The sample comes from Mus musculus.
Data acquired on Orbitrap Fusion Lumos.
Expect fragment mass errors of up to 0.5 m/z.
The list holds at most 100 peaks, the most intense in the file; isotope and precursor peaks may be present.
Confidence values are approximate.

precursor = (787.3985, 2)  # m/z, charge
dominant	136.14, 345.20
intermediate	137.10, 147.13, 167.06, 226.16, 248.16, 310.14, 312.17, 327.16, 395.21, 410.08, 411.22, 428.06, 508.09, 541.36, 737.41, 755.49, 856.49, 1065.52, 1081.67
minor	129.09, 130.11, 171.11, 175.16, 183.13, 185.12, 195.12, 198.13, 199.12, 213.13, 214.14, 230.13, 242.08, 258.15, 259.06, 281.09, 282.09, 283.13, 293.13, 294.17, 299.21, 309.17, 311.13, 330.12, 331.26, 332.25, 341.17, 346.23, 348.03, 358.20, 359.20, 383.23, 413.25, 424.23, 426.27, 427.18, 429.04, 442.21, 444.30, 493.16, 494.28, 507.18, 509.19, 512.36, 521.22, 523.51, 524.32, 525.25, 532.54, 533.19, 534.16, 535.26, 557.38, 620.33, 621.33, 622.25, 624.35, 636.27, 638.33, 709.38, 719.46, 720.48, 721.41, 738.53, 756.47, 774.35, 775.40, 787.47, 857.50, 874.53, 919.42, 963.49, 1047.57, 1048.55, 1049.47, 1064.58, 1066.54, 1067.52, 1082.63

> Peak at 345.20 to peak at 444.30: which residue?
Here the gap is 99.10, a match for valine (V) with its residue mass of 99.07.

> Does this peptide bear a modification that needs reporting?
Yes. Reportable: phosphorylation on S2.

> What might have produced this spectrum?
LS[Phospho]PDPQTPTLVPTK
Match probability: 99%
Next best: nothing close

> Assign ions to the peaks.
345.20 y3, 327.16 y3-H2O, 755.49 y7, 1081.67 y10, 147.13 y1, 541.36 y10++, 395.21 b4-H3PO4, 856.49 y8, 737.41 y7-H2O, 248.16 y2, 444.30 y4, 129.09 y1-H2O, 721.41 b7-H3PO4, 620.33 b6-H3PO4, 756.47 y7 13C, 1082.63 y10 13C, 183.13 b2-H3PO4, 230.13 y2-H2O, 281.09 b2, 1064.58 y10-NH3, 919.42 b9-H3PO4, 557.38 y5, 426.27 y4-H2O, 857.50 y8 13C, 493.16 b4

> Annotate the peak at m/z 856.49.
The peak at m/z 856.49 comes from y8, that is, the last 8 residues (TPTLVPTK), charge 1+.

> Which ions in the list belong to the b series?
b2 and b4.

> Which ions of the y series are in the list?
y1, y2, y3, y4, y5, y7, y8 and y10.